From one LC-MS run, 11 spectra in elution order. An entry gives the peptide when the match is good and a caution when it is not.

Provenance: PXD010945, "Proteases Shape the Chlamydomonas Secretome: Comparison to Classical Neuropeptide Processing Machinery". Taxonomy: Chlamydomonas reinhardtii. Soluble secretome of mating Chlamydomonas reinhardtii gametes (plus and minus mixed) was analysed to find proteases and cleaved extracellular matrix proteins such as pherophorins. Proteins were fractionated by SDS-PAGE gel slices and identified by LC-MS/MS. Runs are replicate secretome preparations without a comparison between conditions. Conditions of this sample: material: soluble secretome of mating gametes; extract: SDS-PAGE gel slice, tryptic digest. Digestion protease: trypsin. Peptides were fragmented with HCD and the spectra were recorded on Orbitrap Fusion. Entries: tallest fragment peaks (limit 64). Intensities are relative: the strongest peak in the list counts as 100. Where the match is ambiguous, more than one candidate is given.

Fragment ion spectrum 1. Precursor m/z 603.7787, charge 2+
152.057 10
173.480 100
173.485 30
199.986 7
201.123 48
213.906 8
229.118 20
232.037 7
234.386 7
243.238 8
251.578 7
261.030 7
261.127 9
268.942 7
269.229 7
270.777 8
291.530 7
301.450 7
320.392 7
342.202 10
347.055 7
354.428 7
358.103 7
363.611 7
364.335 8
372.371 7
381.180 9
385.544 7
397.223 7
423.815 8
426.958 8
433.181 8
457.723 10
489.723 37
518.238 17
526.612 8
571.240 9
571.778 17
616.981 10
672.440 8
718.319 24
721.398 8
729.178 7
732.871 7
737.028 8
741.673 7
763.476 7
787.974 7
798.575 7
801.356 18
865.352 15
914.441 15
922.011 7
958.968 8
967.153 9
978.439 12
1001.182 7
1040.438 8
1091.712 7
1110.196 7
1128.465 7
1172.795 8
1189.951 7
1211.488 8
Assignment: DIIM[Oxidation]AEHM[Dioxidation]AK
Chance of being right: 60%
Alternative assignments: none in contention
Marked peaks:
152.057 10 unknown
173.480 100 unknown
173.485 30 unknown
199.986 7 unknown
201.123 48 a_2+
213.906 8 unknown
229.118 20 b_2+
232.037 7 unknown
234.386 7 unknown
243.238 8 unknown
251.578 7 unknown
261.030 7 unknown
261.127 9 unknown
268.942 7 unknown
269.229 7 unknown
270.777 8 unknown
291.530 7 unknown
301.450 7 unknown
320.392 7 unknown
342.202 10 b_3+
347.055 7 unknown
354.428 7 unknown
358.103 7 unknown
363.611 7 unknown
364.335 8 unknown
372.371 7 unknown
381.180 9 y_3+
385.544 7 unknown
397.223 7 unknown
423.815 8 unknown
426.958 8 unknown
433.181 8 y_7++
457.723 10 y_8-CH4SO++
489.723 37 y_8++
518.238 17 y_4+
526.612 8 unknown
571.240 9 unknown
571.778 17 parent-CH4SO++
616.981 10 unknown
672.440 8 unknown
718.319 24 y_6+
721.398 8 unknown
729.178 7 unknown
732.871 7 unknown
737.028 8 unknown
741.673 7 unknown
763.476 7 unknown
787.974 7 unknown
798.575 7 unknown
801.356 18 y_7-CH4SO+
865.352 15 y_7+
914.441 15 y_8-CH4SO+
922.011 7 unknown
958.968 8 unknown
967.153 9 unknown
978.439 12 y_8+
1001.182 7 unknown
1040.438 8 unknown
1091.712 7 unknown
1110.196 7 unknown
1128.465 7 unknown
1172.795 8 unknown
1189.951 7 unknown
1211.488 8 unknown

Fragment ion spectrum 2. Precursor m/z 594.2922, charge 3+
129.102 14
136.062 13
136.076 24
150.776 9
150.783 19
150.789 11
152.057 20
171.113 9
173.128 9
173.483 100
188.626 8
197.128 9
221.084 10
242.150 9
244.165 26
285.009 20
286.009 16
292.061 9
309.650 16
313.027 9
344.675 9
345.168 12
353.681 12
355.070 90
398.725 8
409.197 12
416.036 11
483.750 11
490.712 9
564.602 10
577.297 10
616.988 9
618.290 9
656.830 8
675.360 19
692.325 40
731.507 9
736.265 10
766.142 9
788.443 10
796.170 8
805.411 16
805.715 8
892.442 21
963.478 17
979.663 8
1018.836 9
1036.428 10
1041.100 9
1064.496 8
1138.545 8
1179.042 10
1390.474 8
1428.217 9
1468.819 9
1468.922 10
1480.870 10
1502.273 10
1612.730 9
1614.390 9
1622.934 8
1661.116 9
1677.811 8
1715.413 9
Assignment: QIQTM[Oxidation]AQASLN[Deamidated]GFEPK at M+1
Chance of being right: 45%
Alternative assignments: none in contention
Marked peaks:
129.102 14 y_1-H2O+
136.062 13 unknown
136.076 24 unknown
150.776 9 unknown
150.783 19 unknown
150.789 11 unknown
152.057 20 unknown
171.113 9 unknown
173.128 9 unknown
173.483 100 unknown
188.626 8 unknown
197.128 9 unknown
221.084 10 unknown
242.150 9 b_2+
244.165 26 y_2+
285.009 20 unknown
286.009 16 unknown
292.061 9 unknown
309.650 16 unknown
313.027 9 unknown
344.675 9 unknown
345.168 12 unknown
353.681 12 unknown
355.070 90 unknown
398.725 8 unknown
409.197 12 unknown
416.036 11 unknown
483.750 11 unknown
490.712 9 unknown
564.602 10 unknown
577.297 10 y_5+
616.988 9 unknown
618.290 9 b_5+
656.830 8 unknown
675.360 19 unknown
692.325 40 y_6+
731.507 9 unknown
736.265 10 unknown
766.142 9 unknown
788.443 10 unknown
796.170 8 unknown
805.411 16 y_7+
805.715 8 unknown
892.442 21 y_8+
963.478 17 y_9+
979.663 8 unknown
1018.836 9 unknown
1036.428 10 unknown
1041.100 9 unknown
1064.496 8 unknown
1138.545 8 unknown
1179.042 10 unknown
1390.474 8 unknown
1428.217 9 unknown
1468.819 9 unknown
1468.922 10 unknown
1480.870 10 unknown
1502.273 10 unknown
1612.730 9 unknown
1614.390 9 unknown
1622.934 8 unknown
1661.116 9 unknown
1677.811 8 unknown
1715.413 9 unknown

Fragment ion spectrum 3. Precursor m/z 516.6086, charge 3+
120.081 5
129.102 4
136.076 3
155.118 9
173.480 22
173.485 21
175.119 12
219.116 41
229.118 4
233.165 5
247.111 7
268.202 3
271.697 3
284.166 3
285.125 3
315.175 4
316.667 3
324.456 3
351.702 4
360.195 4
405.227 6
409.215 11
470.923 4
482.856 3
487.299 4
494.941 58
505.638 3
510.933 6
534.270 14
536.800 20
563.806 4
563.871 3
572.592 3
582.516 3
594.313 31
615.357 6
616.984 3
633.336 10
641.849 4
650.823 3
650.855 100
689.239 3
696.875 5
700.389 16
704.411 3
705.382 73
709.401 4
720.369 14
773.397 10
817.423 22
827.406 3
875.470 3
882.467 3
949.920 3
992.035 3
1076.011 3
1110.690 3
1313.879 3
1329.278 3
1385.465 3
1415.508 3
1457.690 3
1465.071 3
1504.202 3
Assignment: M[Oxidation]VIDRVPSVEMVR at M+1
Chance of being right: 99%
Alternative assignments: none in contention
Mods: oxidation on M1
Protein's organism: Chlamydomonas reinhardtii
Residues the ladder does not order: R5-V6, M11-V12
Marked peaks:
120.081 5 unknown
129.102 4 unknown
136.076 3 unknown
155.118 9 unknown
173.480 22 unknown
173.485 21 unknown
175.119 12 y_1+
219.116 41 a_2+
229.118 4 internal ID
233.165 5 unknown
247.111 7 b_2+
268.202 3 unknown
271.697 3 unknown
284.166 3 unknown
285.125 3 unknown
315.175 4 unknown
316.667 3 unknown
324.456 3 unknown
351.702 4 unknown
360.195 4 b_3+
405.227 6 y_3+
409.215 11 y_7++
470.923 4 unknown
482.856 3 unknown
487.299 4 unknown
494.941 58 parent-CH4SO+++
505.638 3 unknown
510.933 6 unknown
534.270 14 y_4+
536.800 20 y_9++
563.806 4 unknown
563.871 3 unknown
572.592 3 unknown
582.516 3 unknown
594.313 31 y_10++
615.357 6 unknown
616.984 3 unknown
633.336 10 y_5+
641.849 4 y_11-H2O++
650.823 3 unknown
650.855 100 y_11++
689.239 3 unknown
696.875 5 unknown
700.389 16 y_12++
704.411 3 unknown
705.382 73 unknown
709.401 4 unknown
720.369 14 y_6+
773.397 10 unknown
817.423 22 y_7+
827.406 3 unknown
875.470 3 unknown
882.467 3 unknown
949.920 3 unknown
992.035 3 unknown
1076.011 3 unknown
1110.690 3 unknown
1313.879 3 unknown
1329.278 3 unknown
1385.465 3 unknown
1415.508 3 unknown
1457.690 3 unknown
1465.071 3 unknown
1504.202 3 unknown

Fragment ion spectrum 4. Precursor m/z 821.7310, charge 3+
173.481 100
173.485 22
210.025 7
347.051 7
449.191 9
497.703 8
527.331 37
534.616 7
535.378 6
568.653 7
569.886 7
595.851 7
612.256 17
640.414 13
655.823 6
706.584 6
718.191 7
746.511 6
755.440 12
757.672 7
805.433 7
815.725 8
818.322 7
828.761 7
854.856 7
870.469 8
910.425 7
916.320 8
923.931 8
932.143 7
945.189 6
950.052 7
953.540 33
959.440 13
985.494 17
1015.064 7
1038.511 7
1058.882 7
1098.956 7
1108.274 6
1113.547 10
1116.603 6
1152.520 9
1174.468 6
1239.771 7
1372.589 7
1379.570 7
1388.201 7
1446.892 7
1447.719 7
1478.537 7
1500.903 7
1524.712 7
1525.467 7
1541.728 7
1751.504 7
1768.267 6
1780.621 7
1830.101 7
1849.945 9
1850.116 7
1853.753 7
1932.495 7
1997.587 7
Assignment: GAVC[Carbamidomethyl]LVHPTC[Carbamidomethyl]GPTQDDDIPGVVR
Chance of being right: 90%
Alternative assignments: none in contention
Mods: carbamidomethylation on C4 and carbamidomethylation on C10
Cleavage: one end was not made by the enzyme
Residues the ladder does not order: G1-C4, L5-G11, P12-T13, P19-R23
Marked peaks:
173.481 100 unknown
173.485 22 unknown
210.025 7 unknown
347.051 7 unknown
449.191 9 unknown
497.703 8 unknown
527.331 37 y_5+
534.616 7 unknown
535.378 6 unknown
568.653 7 unknown
569.886 7 unknown
595.851 7 unknown
612.256 17 unknown
640.414 13 y_6+
655.823 6 unknown
706.584 6 unknown
718.191 7 unknown
746.511 6 unknown
755.440 12 y_7+
757.672 7 unknown
805.433 7 unknown
815.725 8 parent-H2O+++
818.322 7 unknown
828.761 7 unknown
854.856 7 unknown
870.469 8 y_8+
910.425 7 unknown
916.320 8 unknown
923.931 8 y_17-NH3++
932.143 7 unknown
945.189 6 unknown
950.052 7 unknown
953.540 33 unknown
959.440 13 unknown
985.494 17 y_9+
1015.064 7 unknown
1038.511 7 y_19++
1058.882 7 unknown
1098.956 7 unknown
1108.274 6 unknown
1113.547 10 y_10+
1116.603 6 unknown
1152.520 9 b_11+
1174.468 6 unknown
1239.771 7 unknown
1372.589 7 unknown
1379.570 7 unknown
1388.201 7 unknown
1446.892 7 unknown
1447.719 7 unknown
1478.537 7 unknown
1500.903 7 unknown
1524.712 7 unknown
1525.467 7 unknown
1541.728 7 unknown
1751.504 7 unknown
1768.267 6 unknown
1780.621 7 unknown
1830.101 7 unknown
1849.945 9 unknown
1850.116 7 unknown
1853.753 7 unknown
1932.495 7 unknown
1997.587 7 unknown

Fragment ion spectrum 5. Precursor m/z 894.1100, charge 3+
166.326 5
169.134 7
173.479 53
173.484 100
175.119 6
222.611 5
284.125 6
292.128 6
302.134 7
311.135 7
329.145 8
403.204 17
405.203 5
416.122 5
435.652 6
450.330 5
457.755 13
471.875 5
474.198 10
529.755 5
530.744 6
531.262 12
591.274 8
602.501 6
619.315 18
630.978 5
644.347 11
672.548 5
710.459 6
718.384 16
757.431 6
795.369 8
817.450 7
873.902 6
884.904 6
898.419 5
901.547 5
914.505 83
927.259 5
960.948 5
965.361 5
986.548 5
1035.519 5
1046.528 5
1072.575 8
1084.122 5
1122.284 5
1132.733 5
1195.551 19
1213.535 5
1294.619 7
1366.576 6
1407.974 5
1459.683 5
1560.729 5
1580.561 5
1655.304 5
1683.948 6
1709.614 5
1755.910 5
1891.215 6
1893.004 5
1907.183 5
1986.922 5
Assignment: TAEIFLSHSTIDSGM[Oxidation]SAPVVGASSAAR at M+2
Chance of being right: 90%
Alternative assignments: none in contention
Mods: oxidation on M15
Protein's organism: Chlamydomonas reinhardtii
Residues the ladder does not order: T1-E3, I4-M15, S16-A17, G21-A26
Marked peaks:
166.326 5 unknown
169.134 7 unknown
173.479 53 unknown
173.484 100 unknown
175.119 6 y_1+
222.611 5 unknown
284.125 6 b_3-H2O+
292.128 6 unknown
302.134 7 b_3+
311.135 7 unknown
329.145 8 unknown
403.204 17 unknown
405.203 5 unknown
416.122 5 unknown
435.652 6 unknown
450.330 5 unknown
457.755 13 y_10++
471.875 5 unknown
474.198 10 unknown
529.755 5 unknown
530.744 6 unknown
531.262 12 unknown
591.274 8 unknown
602.501 6 unknown
619.315 18 y_7+
630.978 5 unknown
644.347 11 unknown
672.548 5 unknown
710.459 6 unknown
718.384 16 y_8+
757.431 6 unknown
795.369 8 unknown
817.450 7 y_9+
873.902 6 b_17-H2O++
884.904 6 unknown
898.419 5 unknown
901.547 5 unknown
914.505 83 y_10+
927.259 5 unknown
960.948 5 unknown
965.361 5 unknown
986.548 5 unknown
1035.519 5 unknown
1046.528 5 unknown
1072.575 8 y_12+
1084.122 5 unknown
1122.284 5 unknown
1132.733 5 unknown
1195.551 19 unknown
1213.535 5 unknown
1294.619 7 unknown
1366.576 6 unknown
1407.974 5 unknown
1459.683 5 unknown
1560.729 5 unknown
1580.561 5 unknown
1655.304 5 unknown
1683.948 6 unknown
1709.614 5 unknown
1755.910 5 unknown
1891.215 6 unknown
1893.004 5 unknown
1907.183 5 unknown
1986.922 5 y_21-NH3+

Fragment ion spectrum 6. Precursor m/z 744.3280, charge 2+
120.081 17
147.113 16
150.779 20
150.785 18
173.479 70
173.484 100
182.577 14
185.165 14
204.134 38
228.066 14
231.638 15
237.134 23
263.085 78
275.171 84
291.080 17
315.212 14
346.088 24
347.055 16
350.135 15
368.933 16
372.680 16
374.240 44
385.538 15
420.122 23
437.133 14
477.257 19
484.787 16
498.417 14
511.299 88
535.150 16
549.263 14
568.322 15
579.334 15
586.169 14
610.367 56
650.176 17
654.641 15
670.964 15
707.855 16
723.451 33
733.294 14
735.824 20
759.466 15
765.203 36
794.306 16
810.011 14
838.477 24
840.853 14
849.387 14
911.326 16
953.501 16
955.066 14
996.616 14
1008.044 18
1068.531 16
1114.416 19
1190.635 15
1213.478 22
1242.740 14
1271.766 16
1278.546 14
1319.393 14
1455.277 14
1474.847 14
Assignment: C[Pyro-carbamidomethyl]FEDDDIVHVAGK
Chance of being right: 75%
Alternative assignments: none in contention
Marked peaks:
120.081 17 imm. F
147.113 16 y_1+
150.779 20 unknown
150.785 18 unknown
173.479 70 unknown
173.484 100 unknown
182.577 14 unknown
185.165 14 unknown
204.134 38 y_2+
228.066 14 unknown
231.638 15 unknown
237.134 23 internal VH
263.085 78 a_2+
275.171 84 y_3+
291.080 17 b_2+
315.212 14 unknown
346.088 24 internal DDD
347.055 16 unknown
350.135 15 unknown
368.933 16 unknown
372.680 16 unknown
374.240 44 y_4+
385.538 15 unknown
420.122 23 b_3+
437.133 14 unknown
477.257 19 y_9++
484.787 16 unknown
498.417 14 unknown
511.299 88 y_5+
535.150 16 b_4+
549.263 14 unknown
568.322 15 unknown
579.334 15 unknown
586.169 14 unknown
610.367 56 y_6+
650.176 17 b_5+
654.641 15 unknown
670.964 15 unknown
707.855 16 unknown
723.451 33 y_7+
733.294 14 unknown
735.824 20 unknown
759.466 15 unknown
765.203 36 b_6+
794.306 16 unknown
810.011 14 unknown
838.477 24 y_8+
840.853 14 unknown
849.387 14 unknown
911.326 16 unknown
953.501 16 y_9+
955.066 14 unknown
996.616 14 unknown
1008.044 18 unknown
1068.531 16 y_10+
1114.416 19 b_9+
1190.635 15 unknown
1213.478 22 b_10+
1242.740 14 unknown
1271.766 16 unknown
1278.546 14 unknown
1319.393 14 unknown
1455.277 14 unknown
1474.847 14 unknown

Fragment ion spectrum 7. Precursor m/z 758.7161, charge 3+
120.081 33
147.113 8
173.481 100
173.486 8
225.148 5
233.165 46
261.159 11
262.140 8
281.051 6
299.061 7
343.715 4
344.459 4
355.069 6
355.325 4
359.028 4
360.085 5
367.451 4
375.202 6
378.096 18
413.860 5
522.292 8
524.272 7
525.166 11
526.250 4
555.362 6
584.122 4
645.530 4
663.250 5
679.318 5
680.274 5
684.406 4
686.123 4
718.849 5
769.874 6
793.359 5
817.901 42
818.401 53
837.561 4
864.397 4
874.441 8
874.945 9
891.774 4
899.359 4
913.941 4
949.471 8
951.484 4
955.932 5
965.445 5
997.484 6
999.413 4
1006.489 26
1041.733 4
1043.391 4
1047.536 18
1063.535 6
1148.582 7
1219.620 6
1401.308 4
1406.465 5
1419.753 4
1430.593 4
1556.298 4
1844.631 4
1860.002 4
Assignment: FINADNQHLATPEALDFIDK at M+2
Chance of being right: 99%
Alternative assignments: none in contention
Mods: none
Protein's organism: Chlamydomonas reinhardtii
Residues the ladder does not order: F1-I2, D5-L9, P12-D16, F17-I18
Marked peaks:
120.081 33 imm. F
147.113 8 y_1+
173.481 100 unknown
173.486 8 unknown
225.148 5 unknown
233.165 46 a_2+
261.159 11 b_2+
262.140 8 y_2+
281.051 6 unknown
299.061 7 unknown
343.715 4 unknown
344.459 4 unknown
355.069 6 unknown
355.325 4 unknown
359.028 4 unknown
360.085 5 unknown
367.451 4 unknown
375.202 6 b_3+
378.096 18 unknown
413.860 5 unknown
522.292 8 y_4+
524.272 7 y_9++
525.166 11 unknown
526.250 4 internal PEALD
555.362 6 unknown
584.122 4 unknown
645.530 4 unknown
663.250 5 unknown
679.318 5 unknown
680.274 5 unknown
684.406 4 unknown
686.123 4 unknown
718.849 5 unknown
769.874 6 unknown
793.359 5 unknown
817.901 42 unknown
818.401 53 unknown
837.561 4 unknown
864.397 4 unknown
874.441 8 unknown
874.945 9 unknown
891.774 4 unknown
899.359 4 unknown
913.941 4 y_16++
949.471 8 unknown
951.484 4 unknown
955.932 5 unknown
965.445 5 unknown
997.484 6 b_18-NH3++
999.413 4 unknown
1006.489 26 y_18++
1041.733 4 unknown
1043.391 4 unknown
1047.536 18 y_9+
1063.535 6 unknown
1148.582 7 y_10+
1219.620 6 y_11+
1401.308 4 unknown
1406.465 5 unknown
1419.753 4 unknown
1430.593 4 unknown
1556.298 4 unknown
1844.631 4 unknown
1860.002 4 unknown

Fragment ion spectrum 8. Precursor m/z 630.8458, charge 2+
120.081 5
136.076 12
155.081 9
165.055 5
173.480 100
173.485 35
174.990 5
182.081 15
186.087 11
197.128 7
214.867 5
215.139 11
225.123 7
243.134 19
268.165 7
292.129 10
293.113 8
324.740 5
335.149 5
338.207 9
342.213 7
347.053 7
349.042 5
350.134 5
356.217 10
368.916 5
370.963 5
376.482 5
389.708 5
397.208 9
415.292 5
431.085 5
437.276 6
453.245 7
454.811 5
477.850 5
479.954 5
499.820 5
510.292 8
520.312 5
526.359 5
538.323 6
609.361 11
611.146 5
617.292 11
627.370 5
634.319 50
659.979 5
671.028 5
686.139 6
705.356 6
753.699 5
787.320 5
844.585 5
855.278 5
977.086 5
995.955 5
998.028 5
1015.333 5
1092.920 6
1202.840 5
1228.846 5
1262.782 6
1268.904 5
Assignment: ELLVTAPGLGQY
Chance of being right: 90%
Alternative assignments: none in contention
Mods: none
Protein's organism: Chlamydomonas reinhardtii
Cleavage: one end was not made by the enzyme
Residues the ladder does not order: E1-L2, V4-T5, P7-Q11
Marked peaks:
120.081 5 unknown
136.076 12 imm. Y
155.081 9 unknown
165.055 5 unknown
173.480 100 unknown
173.485 35 unknown
174.990 5 unknown
182.081 15 y_1+
186.087 11 unknown
197.128 7 unknown
214.867 5 unknown
215.139 11 a_2+
225.123 7 b_2-H2O+
243.134 19 b_2+
268.165 7 internal PGL
292.129 10 y_2-H2O+
293.113 8 y_2-NH3+
324.740 5 unknown
335.149 5 unknown
338.207 9 b_3-H2O+
342.213 7 unknown
347.053 7 unknown
349.042 5 unknown
350.134 5 y_3-NH3+
356.217 10 b_3+
368.916 5 unknown
370.963 5 unknown
376.482 5 unknown
389.708 5 unknown
397.208 9 unknown
415.292 5 unknown
431.085 5 unknown
437.276 6 b_4-H2O+
453.245 7 internal PGLGQ
454.811 5 unknown
477.850 5 unknown
479.954 5 unknown
499.820 5 unknown
510.292 8 unknown
520.312 5 unknown
526.359 5 unknown
538.323 6 b_5-H2O+
609.361 11 b_6-H2O+
611.146 5 unknown
617.292 11 y_6-NH3+
627.370 5 b_6+
634.319 50 y_6+
659.979 5 unknown
671.028 5 unknown
686.139 6 unknown
705.356 6 y_7+
753.699 5 unknown
787.320 5 unknown
844.585 5 unknown
855.278 5 unknown
977.086 5 unknown
995.955 5 unknown
998.028 5 unknown
1015.333 5 unknown
1092.920 6 unknown
1202.840 5 unknown
1228.846 5 unknown
1262.782 6 unknown
1268.904 5 unknown

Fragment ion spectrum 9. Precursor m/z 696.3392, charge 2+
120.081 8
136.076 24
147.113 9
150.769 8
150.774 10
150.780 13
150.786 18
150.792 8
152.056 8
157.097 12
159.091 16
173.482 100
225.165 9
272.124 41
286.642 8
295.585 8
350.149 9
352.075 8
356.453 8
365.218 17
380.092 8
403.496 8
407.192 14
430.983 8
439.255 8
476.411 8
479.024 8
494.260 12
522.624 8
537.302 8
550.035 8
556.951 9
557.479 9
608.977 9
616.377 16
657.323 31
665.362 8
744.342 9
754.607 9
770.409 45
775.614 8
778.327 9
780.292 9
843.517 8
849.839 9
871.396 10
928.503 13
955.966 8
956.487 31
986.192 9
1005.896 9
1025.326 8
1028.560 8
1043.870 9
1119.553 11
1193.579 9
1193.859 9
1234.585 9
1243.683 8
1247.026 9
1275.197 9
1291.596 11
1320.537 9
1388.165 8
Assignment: VGDYWIYEFAK at M+1
Chance of being right: 99%
Alternative assignments: none in contention
Mods: none
Protein's organism: Chlamydomonas reinhardtii
Residues the ladder does not order: F9-A10
Marked peaks:
120.081 8 imm. F
136.076 24 imm. Y
147.113 9 y_1+
150.769 8 unknown
150.774 10 unknown
150.780 13 unknown
150.786 18 unknown
150.792 8 unknown
152.056 8 unknown
157.097 12 b_2+
159.091 16 imm. W
173.482 100 unknown
225.165 9 unknown
272.124 41 b_3+
286.642 8 unknown
295.585 8 unknown
350.149 9 unknown
352.075 8 unknown
356.453 8 unknown
365.218 17 y_3+
380.092 8 unknown
403.496 8 unknown
407.192 14 unknown
430.983 8 unknown
439.255 8 unknown
476.411 8 unknown
479.024 8 unknown
494.260 12 y_4+
522.624 8 unknown
537.302 8 unknown
550.035 8 unknown
556.951 9 unknown
557.479 9 unknown
608.977 9 unknown
616.377 16 unknown
657.323 31 y_5+
665.362 8 unknown
744.342 9 unknown
754.607 9 unknown
770.409 45 y_6+
775.614 8 unknown
778.327 9 unknown
780.292 9 unknown
843.517 8 unknown
849.839 9 unknown
871.396 10 unknown
928.503 13 unknown
955.966 8 unknown
956.487 31 y_7+
986.192 9 unknown
1005.896 9 unknown
1025.326 8 unknown
1028.560 8 unknown
1043.870 9 unknown
1119.553 11 y_8+
1193.579 9 unknown
1193.859 9 unknown
1234.585 9 y_9+
1243.683 8 unknown
1247.026 9 unknown
1275.197 9 unknown
1291.596 11 y_10+
1320.537 9 unknown
1388.165 8 unknown

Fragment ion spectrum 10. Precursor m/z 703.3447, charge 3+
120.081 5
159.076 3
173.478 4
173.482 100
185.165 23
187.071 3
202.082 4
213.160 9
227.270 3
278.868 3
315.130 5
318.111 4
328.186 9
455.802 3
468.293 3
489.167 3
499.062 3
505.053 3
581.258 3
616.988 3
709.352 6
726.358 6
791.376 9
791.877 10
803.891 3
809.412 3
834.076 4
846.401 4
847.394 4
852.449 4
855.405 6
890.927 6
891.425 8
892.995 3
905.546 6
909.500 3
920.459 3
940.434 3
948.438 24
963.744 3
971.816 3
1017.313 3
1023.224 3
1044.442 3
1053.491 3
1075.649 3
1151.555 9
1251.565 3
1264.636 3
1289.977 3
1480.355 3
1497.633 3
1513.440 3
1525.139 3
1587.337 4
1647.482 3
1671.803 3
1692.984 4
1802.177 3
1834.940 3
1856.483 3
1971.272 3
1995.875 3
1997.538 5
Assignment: VLDAQMDALVDEVKDW[Dioxidation]TK
Chance of being right: 40%
Alternative assignments: none in contention
Marked peaks:
120.081 5 unknown
159.076 3 unknown
173.478 4 unknown
173.482 100 unknown
185.165 23 a_2+
187.071 3 unknown
202.082 4 unknown
213.160 9 b_2+
227.270 3 unknown
278.868 3 unknown
315.130 5 internal DAQ
318.111 4 internal MDA
328.186 9 b_3+
455.802 3 unknown
468.293 3 unknown
489.167 3 unknown
499.062 3 unknown
505.053 3 unknown
581.258 3 y_4+
616.988 3 unknown
709.352 6 y_5+
726.358 6 unknown
791.376 9 y_13++
791.877 10 y_13++ isotope
803.891 3 unknown
809.412 3 unknown
834.076 4 unknown
846.401 4 y_14-H2O++
847.394 4 unknown
852.449 4 unknown
855.405 6 y_14++
890.927 6 y_15++
891.425 8 y_15++ isotope
892.995 3 unknown
905.546 6 unknown
909.500 3 unknown
920.459 3 unknown
940.434 3 unknown
948.438 24 y_16++
963.744 3 unknown
971.816 3 unknown
1017.313 3 unknown
1023.224 3 unknown
1044.442 3 unknown
1053.491 3 unknown
1075.649 3 unknown
1151.555 9 y_9+
1251.565 3 unknown
1264.636 3 y_10+
1289.977 3 unknown
1480.355 3 unknown
1497.633 3 unknown
1513.440 3 unknown
1525.139 3 unknown
1587.337 4 unknown
1647.482 3 unknown
1671.803 3 unknown
1692.984 4 unknown
1802.177 3 unknown
1834.940 3 unknown
1856.483 3 unknown
1971.272 3 unknown
1995.875 3 unknown
1997.538 5 unknown

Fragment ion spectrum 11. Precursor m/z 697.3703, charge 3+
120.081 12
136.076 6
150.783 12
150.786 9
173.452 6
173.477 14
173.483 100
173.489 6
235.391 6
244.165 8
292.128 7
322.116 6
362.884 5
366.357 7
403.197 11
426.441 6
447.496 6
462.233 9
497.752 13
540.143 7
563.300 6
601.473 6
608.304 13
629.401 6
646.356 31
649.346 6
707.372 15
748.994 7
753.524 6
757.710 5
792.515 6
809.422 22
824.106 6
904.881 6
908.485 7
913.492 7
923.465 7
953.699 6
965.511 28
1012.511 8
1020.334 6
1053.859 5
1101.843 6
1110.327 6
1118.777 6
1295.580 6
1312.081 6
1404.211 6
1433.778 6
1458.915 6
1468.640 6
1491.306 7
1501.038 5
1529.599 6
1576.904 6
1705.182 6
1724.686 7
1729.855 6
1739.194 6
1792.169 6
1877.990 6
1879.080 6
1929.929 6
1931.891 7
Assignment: PLNPADVFSALGVYPGFTPK
Chance of being right: 90%
Alternative assignments: none in contention
Mods: none
Protein's organism: Chlamydomonas reinhardtii
Residues the ladder does not order: P1-D6, F8-A10, P15-T18, P19-K20
Marked peaks:
120.081 12 imm. F
136.076 6 imm. Y
150.783 12 unknown
150.786 9 unknown
173.452 6 unknown
173.477 14 unknown
173.483 100 unknown
173.489 6 unknown
235.391 6 unknown
244.165 8 y_2+
292.128 7 unknown
322.116 6 unknown
362.884 5 unknown
366.357 7 unknown
403.197 11 internal PGFT
426.441 6 unknown
447.496 6 unknown
462.233 9 unknown
497.752 13 unknown
540.143 7 unknown
563.300 6 unknown
601.473 6 unknown
608.304 13 b_6+
629.401 6 unknown
646.356 31 y_6+
649.346 6 unknown
707.372 15 b_7+
748.994 7 unknown
753.524 6 unknown
757.710 5 unknown
792.515 6 unknown
809.422 22 y_7+
824.106 6 unknown
904.881 6 unknown
908.485 7 y_8+
913.492 7 unknown
923.465 7 b_9-H2O+
953.699 6 unknown
965.511 28 y_9+
1012.511 8 b_10+
1020.334 6 unknown
1053.859 5 unknown
1101.843 6 unknown
1110.327 6 unknown
1118.777 6 unknown
1295.580 6 unknown
1312.081 6 unknown
1404.211 6 unknown
1433.778 6 unknown
1458.915 6 unknown
1468.640 6 unknown
1491.306 7 unknown
1501.038 5 unknown
1529.599 6 unknown
1576.904 6 unknown
1705.182 6 unknown
1724.686 7 unknown
1729.855 6 unknown
1739.194 6 unknown
1792.169 6 unknown
1877.990 6 unknown
1879.080 6 unknown
1929.929 6 unknown
1931.891 7 unknown